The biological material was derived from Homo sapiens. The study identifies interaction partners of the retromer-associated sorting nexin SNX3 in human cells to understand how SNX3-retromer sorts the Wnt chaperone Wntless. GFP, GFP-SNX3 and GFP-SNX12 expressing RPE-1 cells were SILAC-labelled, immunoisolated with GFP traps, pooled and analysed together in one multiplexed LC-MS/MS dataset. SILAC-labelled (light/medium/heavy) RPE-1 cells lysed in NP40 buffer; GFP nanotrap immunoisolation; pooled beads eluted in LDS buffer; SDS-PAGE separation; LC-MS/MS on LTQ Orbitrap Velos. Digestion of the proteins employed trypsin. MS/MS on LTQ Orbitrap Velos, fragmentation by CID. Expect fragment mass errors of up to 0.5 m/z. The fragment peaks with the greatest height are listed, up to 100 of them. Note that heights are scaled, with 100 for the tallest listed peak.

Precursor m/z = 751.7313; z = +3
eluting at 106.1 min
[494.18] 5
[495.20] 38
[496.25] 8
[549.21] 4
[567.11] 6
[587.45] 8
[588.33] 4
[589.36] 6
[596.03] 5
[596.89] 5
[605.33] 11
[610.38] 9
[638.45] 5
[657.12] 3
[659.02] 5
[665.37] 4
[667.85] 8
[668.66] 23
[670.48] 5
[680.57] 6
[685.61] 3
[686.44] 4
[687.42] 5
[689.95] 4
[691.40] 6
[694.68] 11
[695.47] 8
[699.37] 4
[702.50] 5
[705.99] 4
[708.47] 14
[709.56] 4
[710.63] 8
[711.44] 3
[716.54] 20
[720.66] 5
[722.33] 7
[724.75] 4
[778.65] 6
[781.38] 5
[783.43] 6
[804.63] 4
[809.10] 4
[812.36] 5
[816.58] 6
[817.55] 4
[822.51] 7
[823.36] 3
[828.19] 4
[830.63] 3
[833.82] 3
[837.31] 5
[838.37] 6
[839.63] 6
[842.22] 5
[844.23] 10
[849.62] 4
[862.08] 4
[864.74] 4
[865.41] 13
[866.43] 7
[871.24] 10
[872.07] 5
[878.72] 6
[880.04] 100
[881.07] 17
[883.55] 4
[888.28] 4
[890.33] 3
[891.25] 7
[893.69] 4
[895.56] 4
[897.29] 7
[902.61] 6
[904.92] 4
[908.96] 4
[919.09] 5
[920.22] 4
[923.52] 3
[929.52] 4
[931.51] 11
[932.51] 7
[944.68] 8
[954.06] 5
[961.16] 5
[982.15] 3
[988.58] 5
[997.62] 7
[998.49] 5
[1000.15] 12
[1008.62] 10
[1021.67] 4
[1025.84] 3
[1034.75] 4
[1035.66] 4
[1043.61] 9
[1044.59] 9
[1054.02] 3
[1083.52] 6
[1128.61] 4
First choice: AR[Label:13C(6)15N(4)]QEQLELTLGR[Label:13C(6)15N(4)]VEDFYR[Label:13C(6)15N(4)] 0.99
Monoisotopic mass: 2252.1692 Da; Error: +1.3 ppm; Share of listed intensity explained: 32%; From protein: Microtubule-actin cross-linking factor 1, isoforms 1/2/3/4/5 (MACF1, Q9UPN3); Organism: Homo sapiens; Measured neutral mass: 2252.172 Da; Order taken from the database: A1-R2, Q3-E7, L8-R12, V13-E14, D15-R18
Ions assigned: 610.38 is y4, 838.37 is y6, 694.68 is y11++, 1008.62 is y16++, 865.41 is b7, 708.47 is b12++, 1043.61 is y8-H2O, 605.33 is b5-H2O, 495.20 is y3 or b4, 880.04 is y14++ or b15++, 944.68 is y15++ or b16-H2O++, 866.43 is b7 isotope